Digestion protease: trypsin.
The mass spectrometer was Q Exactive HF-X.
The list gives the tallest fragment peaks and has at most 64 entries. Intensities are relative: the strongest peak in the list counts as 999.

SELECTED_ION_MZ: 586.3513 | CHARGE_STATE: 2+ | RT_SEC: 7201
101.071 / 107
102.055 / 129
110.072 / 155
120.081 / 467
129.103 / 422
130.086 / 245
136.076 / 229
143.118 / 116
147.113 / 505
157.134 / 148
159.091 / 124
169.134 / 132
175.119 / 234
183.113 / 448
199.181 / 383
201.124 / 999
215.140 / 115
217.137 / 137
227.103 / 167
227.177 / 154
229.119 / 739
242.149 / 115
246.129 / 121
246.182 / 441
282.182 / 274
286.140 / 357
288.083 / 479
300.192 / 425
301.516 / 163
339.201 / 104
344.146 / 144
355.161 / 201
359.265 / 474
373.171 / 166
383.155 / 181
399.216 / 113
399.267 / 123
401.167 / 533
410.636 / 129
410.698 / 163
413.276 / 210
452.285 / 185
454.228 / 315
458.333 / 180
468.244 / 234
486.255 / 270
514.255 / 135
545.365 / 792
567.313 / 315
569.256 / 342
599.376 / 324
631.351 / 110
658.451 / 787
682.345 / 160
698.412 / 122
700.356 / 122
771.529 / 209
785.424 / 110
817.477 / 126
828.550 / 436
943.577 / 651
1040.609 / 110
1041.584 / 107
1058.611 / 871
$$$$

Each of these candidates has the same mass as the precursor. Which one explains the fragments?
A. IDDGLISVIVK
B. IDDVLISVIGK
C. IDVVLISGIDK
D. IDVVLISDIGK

IDDGLISVIVK, option A. Matches among the b and y ions: 14 for A, 6 for B, 4 for C and 4 for D.

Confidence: 99%
Assigned peaks: 201.124 = a2, 1058.611 = y10, 545.365 = y5, 658.451 = y6, 229.119 = b2, 943.577 = y9, 401.167 = b4, 147.113 = y1, 288.083 = int DDG, 359.265 = y3, 246.182 = y2, 828.550 = y8, 300.192 = int ISV, 129.103 = y1-H2O, 199.181 = int LI-CO, 286.140 = int DGL, 282.182 = int ISV-H2O, 486.255 = a5, 130.086 = y1-NH3, 413.276 = int LISV, 771.529 = y7, 383.155 = b4-H2O, 458.333 = y4, 373.171 = a4, 227.177 = int LI, 344.146 = b3, 514.255 = b5, 1040.609 = y10-H2O, 1041.584 = y10-NH3